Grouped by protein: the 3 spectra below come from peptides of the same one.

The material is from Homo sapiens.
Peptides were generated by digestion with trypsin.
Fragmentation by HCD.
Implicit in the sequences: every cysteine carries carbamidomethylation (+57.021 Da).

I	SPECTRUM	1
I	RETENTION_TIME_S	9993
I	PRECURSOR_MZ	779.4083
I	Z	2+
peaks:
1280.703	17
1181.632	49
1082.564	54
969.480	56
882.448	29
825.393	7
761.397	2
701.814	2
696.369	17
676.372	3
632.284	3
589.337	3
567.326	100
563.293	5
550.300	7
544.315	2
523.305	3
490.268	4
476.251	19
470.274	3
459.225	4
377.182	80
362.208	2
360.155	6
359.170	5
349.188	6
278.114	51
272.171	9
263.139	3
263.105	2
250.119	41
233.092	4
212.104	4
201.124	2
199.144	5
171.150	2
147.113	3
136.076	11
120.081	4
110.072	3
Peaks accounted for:
  136.076 immonium Y
  171.150 internal-VV-CO
  199.144 internal-VV
  201.124 internal-LS
  250.119 a2
  263.139 internal-YV
  272.171 y2
  278.114 b2
  349.188 a3
  359.170 b3-H2O
  360.155 b3-NH3
  362.208 internal-YVV
  377.182 b3
  459.225 b4-NH3
  470.274 y4
  476.251 b4
  550.300 y5-NH3
  567.326 y5
  589.337 b5
  676.372 b6
  696.369 y6
  882.448 y7
  969.480 y8
  1082.564 y9
  1181.632 y10
  1280.703 y11
Candidate: NYVVLSWEPPTPR (99%)

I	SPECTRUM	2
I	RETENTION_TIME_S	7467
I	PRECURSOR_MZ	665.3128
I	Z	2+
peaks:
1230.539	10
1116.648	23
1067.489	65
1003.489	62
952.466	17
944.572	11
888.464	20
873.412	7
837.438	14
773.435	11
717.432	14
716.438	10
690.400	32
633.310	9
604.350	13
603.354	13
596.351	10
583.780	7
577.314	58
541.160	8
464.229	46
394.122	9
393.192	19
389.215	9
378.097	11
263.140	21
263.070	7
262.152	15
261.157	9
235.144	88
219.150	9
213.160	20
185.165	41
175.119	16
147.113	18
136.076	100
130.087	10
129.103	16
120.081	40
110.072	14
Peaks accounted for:
  136.076 immonium Y
  175.119 y1
  235.144 a2
  262.152 y2
  263.070 internal-DM[Oxidation]
  263.140 b2
  378.097 internal-DDM[Oxidation]
  393.192 y3
  464.229 y4
  541.160 internal-YDDM[Oxidation]
  577.314 y5
  690.400 y6
  773.435 y7-CH4SO
  837.438 y7
  888.464 y8-CH4SO
  952.466 y8
  1003.489 y9-CH4SO
  1067.489 y9
Candidate: VYDDM[Oxidation]ILAMSR (99%)

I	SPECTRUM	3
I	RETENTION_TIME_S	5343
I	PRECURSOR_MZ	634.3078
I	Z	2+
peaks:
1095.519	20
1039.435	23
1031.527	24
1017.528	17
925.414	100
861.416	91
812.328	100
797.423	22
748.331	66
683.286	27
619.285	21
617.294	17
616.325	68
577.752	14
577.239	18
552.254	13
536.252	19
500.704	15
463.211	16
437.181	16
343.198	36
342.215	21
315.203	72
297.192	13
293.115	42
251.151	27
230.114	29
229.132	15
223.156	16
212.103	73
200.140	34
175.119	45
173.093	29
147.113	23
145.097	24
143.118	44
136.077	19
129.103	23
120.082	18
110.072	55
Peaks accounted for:
  145.097 a2
  173.093 b2
  175.119 y1
  212.103 b3-H2O
  230.114 b3
  315.203 a4
  343.198 b4
  437.181 y3
  463.211 y7 2+
  536.252 y4
  619.285 y5-CH4SO
  683.286 y5
  748.331 y6-CH4SO
  812.328 y6
  861.416 y7-CH4SO
  925.414 y7
  1031.527 y9-CH4SO
  1095.519 y9
Candidate: ATGIIEM[Oxidation]VM[Oxidation]DR (99%)

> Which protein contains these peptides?
Myomesin-2 (MYOM2, P54296).

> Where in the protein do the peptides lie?
NYVVLSWEPPTPR (525-537), ATGIIEMVMDR (1069-1079), VYDDMILAMSR (1219-1229).

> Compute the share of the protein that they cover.
Together they cover 35 out of 1465 residues (2%).